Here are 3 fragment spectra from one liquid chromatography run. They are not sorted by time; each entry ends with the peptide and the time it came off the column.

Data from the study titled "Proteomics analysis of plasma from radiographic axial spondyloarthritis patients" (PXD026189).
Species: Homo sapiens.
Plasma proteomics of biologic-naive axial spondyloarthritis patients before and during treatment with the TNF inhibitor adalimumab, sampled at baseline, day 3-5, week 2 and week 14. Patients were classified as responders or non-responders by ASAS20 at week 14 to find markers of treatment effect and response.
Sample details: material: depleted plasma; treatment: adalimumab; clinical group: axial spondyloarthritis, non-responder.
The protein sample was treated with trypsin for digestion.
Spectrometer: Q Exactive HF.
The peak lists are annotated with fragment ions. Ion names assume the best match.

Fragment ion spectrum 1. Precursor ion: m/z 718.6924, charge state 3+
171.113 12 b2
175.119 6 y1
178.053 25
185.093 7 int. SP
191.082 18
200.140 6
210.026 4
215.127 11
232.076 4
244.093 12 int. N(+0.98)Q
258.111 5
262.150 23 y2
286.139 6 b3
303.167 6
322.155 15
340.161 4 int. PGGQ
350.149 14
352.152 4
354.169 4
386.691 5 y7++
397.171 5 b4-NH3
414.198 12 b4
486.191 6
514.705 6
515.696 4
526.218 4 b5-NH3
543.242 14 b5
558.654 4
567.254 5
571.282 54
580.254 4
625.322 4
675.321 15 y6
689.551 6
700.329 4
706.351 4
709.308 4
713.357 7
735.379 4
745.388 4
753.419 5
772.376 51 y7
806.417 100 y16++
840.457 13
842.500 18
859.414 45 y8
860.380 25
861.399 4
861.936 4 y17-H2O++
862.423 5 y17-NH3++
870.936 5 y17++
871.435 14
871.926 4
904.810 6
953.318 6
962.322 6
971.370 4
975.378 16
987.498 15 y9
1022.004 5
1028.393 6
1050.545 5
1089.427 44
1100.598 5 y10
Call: LGN(+0.98)QEPGGQTALKSPPGVC(+57.02)SR - highly likely; LGNQ(+0.98)EPGGQTALKSPPGVC(+57.02)SR - less likely
The peaks do not settle the modification site.
Recorded at 35.0 min

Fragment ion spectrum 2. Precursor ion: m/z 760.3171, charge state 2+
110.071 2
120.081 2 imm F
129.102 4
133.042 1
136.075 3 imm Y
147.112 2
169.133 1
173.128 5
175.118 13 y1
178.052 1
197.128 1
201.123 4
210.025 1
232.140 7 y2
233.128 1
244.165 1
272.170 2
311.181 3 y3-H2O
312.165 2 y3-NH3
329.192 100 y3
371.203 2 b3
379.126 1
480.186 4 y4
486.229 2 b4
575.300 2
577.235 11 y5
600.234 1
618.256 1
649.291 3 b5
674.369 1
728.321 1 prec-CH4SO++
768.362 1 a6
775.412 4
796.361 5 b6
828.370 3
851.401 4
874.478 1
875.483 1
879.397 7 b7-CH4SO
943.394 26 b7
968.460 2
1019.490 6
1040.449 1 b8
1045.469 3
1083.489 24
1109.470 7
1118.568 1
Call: DVRDYFM(+15.99)PC(+47.98)PGR - highly likely
Recorded at 59.6 min

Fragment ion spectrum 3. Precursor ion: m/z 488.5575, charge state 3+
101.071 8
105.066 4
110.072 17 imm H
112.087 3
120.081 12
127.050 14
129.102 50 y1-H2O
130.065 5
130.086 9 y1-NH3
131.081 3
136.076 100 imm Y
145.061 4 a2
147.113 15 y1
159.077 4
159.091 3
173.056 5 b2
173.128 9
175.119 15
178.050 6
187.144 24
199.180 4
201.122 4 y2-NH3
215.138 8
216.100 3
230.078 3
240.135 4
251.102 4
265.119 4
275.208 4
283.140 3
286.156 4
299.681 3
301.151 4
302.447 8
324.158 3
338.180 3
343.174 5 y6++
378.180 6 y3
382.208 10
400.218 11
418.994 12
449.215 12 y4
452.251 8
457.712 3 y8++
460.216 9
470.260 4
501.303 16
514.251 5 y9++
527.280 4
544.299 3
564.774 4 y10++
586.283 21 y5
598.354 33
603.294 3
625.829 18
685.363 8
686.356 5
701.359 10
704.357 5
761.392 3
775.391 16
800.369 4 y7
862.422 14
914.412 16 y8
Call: GDYTLNN(+0.98)VHAC(+57.02)AK - highly likely; GDYTLN(+0.98)NVHAC(+57.02)AK - less likely
The peaks do not settle the modification site.
Recorded at 29.3 min